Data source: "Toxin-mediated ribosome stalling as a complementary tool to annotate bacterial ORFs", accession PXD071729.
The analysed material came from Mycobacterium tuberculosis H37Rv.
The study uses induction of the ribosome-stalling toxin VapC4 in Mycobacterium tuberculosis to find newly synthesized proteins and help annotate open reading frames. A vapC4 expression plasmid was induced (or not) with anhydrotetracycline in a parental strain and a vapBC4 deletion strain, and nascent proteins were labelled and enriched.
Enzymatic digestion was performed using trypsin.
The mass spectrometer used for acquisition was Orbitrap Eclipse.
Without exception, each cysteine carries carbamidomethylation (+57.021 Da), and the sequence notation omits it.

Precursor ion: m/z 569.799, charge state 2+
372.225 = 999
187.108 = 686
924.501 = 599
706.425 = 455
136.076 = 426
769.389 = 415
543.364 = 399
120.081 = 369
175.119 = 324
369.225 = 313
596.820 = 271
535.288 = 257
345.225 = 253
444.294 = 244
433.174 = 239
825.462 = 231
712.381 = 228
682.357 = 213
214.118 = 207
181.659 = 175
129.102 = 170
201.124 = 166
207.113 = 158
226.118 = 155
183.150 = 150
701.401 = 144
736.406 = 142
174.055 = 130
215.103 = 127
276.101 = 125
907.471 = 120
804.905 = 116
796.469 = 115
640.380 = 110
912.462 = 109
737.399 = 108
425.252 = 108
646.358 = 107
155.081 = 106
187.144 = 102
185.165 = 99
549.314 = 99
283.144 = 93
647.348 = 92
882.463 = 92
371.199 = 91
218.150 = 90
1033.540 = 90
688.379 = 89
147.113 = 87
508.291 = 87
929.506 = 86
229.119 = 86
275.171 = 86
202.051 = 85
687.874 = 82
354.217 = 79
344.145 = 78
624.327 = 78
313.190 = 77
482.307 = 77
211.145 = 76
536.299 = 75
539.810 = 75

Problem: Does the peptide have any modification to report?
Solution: Yes. Mods: dioxidation on W3.

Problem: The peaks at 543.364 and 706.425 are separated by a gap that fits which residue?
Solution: The gap is 163.061, which matches tyrosine (Y), residue mass 163.063.

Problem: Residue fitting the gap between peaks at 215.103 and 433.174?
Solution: Gap 218.071: tryptophan (W) with dioxidation, residue mass 218.069.

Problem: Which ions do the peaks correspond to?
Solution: 175.119 [y1] | 345.225 [y3] | 444.294 [y4] | 543.364 [y5] | 706.425 [y6] | 924.501 [y7] | 215.103 [b2] | 433.174 [b3] | 907.471 [y7-NH3] | 187.108 [a2] | 136.076 [Imm-Y]

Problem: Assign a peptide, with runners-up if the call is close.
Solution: DVW(diox)YVVGLR
Confidence in the match: 0.90

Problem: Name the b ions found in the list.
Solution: b2 and b3.

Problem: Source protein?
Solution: Flavin-dependent monooxygenase, oxygenase subunit HsaA (hsaA, P9WJA1), residues 180 to 188.